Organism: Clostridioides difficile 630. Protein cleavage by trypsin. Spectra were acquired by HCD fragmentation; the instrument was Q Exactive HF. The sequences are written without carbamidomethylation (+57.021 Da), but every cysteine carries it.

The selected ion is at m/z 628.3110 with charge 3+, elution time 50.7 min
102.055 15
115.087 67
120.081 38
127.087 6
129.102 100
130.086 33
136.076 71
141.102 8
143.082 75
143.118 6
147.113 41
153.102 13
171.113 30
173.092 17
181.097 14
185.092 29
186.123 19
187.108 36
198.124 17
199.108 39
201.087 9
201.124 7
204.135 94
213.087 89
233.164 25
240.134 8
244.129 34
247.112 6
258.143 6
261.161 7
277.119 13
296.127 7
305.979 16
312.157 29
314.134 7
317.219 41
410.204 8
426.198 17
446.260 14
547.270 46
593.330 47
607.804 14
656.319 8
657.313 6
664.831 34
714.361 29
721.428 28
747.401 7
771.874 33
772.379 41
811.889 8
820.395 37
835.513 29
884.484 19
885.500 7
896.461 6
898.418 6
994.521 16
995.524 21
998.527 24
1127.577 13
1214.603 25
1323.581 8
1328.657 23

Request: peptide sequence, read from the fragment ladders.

Precursor neutral mass is 1881.911 Da (m/z 628.3110, charge state 3+).

y ladder from the C-terminus, baseline water + proton = 19.018:
y1 147.113: +128.095 = K
y2 204.135: +57.022 = G
y3 317.219: +113.084 = L/I
y4 446.260: +129.041 = E
y5 593.330: +147.070 = F
y6 721.428: +128.098 = K
y7 884.484: +163.056 = Y
y8 998.527: +114.043 = N
y9 1127.577: +129.050 = E
y10 1214.603: +87.026 = S
y11 1328.657: +114.054 = N
Step from the last y ion to MH+: 554.26 = an unassigned stretch

b series, reading in from the N-terminus, initial value a proton (1.007):
b2 143.082: +142.075 = maybe A + A
b3 244.129: +101.047 = T

Between the cleavages of b 244.129 and y 1328.657, by the precursor mass: 311.14 = an unassigned stretch

Result: {142.075}T{311.14}NSENYKFELGK, incomplete where a mass is shown. L stands for leucine or isoleucine, which have the same mass.

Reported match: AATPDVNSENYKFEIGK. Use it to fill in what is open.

142.075 = AA (calculated 142.074)
311.14 = PDV (calculated 311.148)
Total: 1881.911 Da calculated, 1881.911 Da from the precursor.

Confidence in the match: 0.99
Explained peaks:
102.055	imm. E
115.087	a2+
120.081	imm. F
129.102	y1-H2O+
130.086	y1-NH3+
136.076	imm. Y
143.082	b2+
143.118	internal IG-CO
147.113	y1+
171.113	internal IG
173.092	internal AT
181.097	internal TP-H2O
185.092	internal PD-CO
186.123	y2-H2O+
187.108	y2-NH3+
199.108	internal TP
204.135	y2+
213.087	internal PD
244.129	b3+
277.119	internal FE
312.157	internal PDV
314.134	internal TPD
317.219	y3+
426.198	internal PDVN
446.260	y4+
547.270	y14+++
593.330	y5+
607.804	y10++
656.319	y11-NH3++
664.831	y11++
714.361	y12++
721.428	y6+
771.874	y13++
772.379	y13++ iso1
811.889	y14-NH3++
820.395	y14++
884.484	y7+
998.527	y8+
1127.577	y9+
1214.603	y10+
1328.657	y11+